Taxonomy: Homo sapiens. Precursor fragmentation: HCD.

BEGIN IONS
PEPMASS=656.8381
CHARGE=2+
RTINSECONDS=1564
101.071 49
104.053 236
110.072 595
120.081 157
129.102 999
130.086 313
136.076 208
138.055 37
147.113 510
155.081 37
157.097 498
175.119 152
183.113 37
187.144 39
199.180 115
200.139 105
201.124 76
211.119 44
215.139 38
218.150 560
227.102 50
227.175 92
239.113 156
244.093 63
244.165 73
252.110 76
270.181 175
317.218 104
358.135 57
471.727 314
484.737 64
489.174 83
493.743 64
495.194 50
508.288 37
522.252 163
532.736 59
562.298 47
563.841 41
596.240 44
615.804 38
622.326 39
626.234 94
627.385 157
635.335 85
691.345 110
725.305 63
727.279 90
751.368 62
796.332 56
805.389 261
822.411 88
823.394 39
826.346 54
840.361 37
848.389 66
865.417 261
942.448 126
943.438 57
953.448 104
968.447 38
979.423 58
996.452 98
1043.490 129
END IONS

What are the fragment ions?
imm(M) = 104.053 | imm(H) = 110.072 | a1 = 129.102 | y1-NH3 = 130.086 | y1 = 147.113 | b1 = 157.097 | int. LT-CO = 187.144 | y2-H2O = 200.139 | y2-NH3 = 201.124 | int. TH-CO = 211.119 | int. LT = 215.139 | y2 = 218.150 | int. TH = 239.113 | int. NE = 244.093 | int. HN = 252.110 | b2 = 270.181 | y3 = 317.218 | int. NEN = 358.135 | y8²⁺ = 471.727 | int. NENM = 489.174 | int. HNEN = 495.194 | b4 = 508.288 | y9²⁺ = 522.252 | y5 = 562.298 | b5 = 622.326 | y6 = 691.345 | b6 = 751.368 | y7 = 805.389 | b7-NH3 = 848.389 | b7 = 865.417 | y8 = 942.448 | b8-NH3 = 979.423 | b8 = 996.452 | y9 = 1043.490

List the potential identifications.
1. [Carbamyl]-LLTHNENMVAK (99%)

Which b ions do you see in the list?
b1, b2, b4, b5, b6, b7 and b8.

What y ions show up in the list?
y1, y2, y3, y5, y6, y7, y8 and y9.

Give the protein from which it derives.
Large ribosomal subunit protein uL1 (RPL10A, P62906), residues 137 to 147.